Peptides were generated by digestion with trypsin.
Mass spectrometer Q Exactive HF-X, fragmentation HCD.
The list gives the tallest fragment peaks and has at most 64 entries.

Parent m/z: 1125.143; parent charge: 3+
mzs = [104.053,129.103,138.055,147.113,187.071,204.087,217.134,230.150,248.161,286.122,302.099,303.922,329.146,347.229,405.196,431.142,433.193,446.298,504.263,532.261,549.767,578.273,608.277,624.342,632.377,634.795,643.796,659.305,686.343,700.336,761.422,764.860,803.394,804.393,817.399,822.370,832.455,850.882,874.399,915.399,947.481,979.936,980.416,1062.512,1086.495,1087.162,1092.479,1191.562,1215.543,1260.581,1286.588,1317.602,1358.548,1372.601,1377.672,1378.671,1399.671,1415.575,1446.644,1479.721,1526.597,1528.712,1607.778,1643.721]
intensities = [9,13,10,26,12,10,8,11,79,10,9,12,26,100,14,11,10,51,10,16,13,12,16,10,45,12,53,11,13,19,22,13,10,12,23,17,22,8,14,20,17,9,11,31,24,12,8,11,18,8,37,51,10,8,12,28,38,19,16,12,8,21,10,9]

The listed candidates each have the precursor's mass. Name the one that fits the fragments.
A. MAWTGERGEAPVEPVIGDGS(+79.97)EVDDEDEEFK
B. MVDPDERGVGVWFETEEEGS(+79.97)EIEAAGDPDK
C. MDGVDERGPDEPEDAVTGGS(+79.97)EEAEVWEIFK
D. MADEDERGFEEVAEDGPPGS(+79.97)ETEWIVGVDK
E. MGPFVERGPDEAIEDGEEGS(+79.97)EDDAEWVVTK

Choice E (MGPFVERGPDEAIEDGEEGS(+79.97)EDDAEWVVTK).

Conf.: firm, 99%
Peaks accounted for: 347.23 y3 | 248.16 y2 | 643.80 b12^2 | 446.30 y4 | 1317.60 y12-98 | 632.38 y5 | 1399.67 b13 | 1286.59 b12 | 1062.51 y9 | 147.11 y1 | 1086.50 b10 | 817.40 b7 | 761.42 y6 | 832.46 y7 | 1528.71 b14 | 915.40 b17^2 | 1415.58 y12 | 700.34 b13^2 | 1215.54 b11 | 947.48 y8 | 822.37 b15^2 | 608.28 b11^2 | 1446.64 y13-98 | 532.26 b5 | 405.20 a4 | 129.10 y1-18 | 764.86 b14^2 | 187.07 internal-GE | 634.80 b12-18^2 | 1191.56 y10 | 659.31 y12-98^2 | 431.14 internal-EDGE | 230.15 y2-18 | 286.12 b3 | 1358.55 y11 | 504.26 a5 | 433.19 b4 | 979.94 b18^2 | 104.05 imm(M) | 1643.72 b15 | 302.10 internal-EDG | 1526.60 y13-18 | 1372.60 y25-98^2 | 1260.58 y11-98 | 850.88 b16^2 | 1092.48 precursor-98^3